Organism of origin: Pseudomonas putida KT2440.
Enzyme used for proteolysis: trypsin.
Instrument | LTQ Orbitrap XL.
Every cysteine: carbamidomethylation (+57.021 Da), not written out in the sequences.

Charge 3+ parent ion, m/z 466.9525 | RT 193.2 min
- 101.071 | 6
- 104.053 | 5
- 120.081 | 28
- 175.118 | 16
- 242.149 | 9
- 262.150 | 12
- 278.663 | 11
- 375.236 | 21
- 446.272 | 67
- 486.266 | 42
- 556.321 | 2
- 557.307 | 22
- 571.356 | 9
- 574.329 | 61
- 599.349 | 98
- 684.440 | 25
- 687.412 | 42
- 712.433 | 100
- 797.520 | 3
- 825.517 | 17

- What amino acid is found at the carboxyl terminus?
  Arginine, R.

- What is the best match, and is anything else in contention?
  RLSELILQALSR
Reliability: very high, 99%

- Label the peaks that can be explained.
  101.071 immonium Q | 175.118 y1 | 242.149 internal LQ | 262.150 y2 | 278.663 y5-18^2 | 375.236 y3 | 446.272 y4 | 486.266 b4 | 556.321 y5-18 | 557.307 y5-17 | 571.356 a5 | 574.329 y5 | 599.349 b5 | 684.440 a6 | 687.412 y6 | 712.433 b6 | 797.520 a7 | 825.517 b7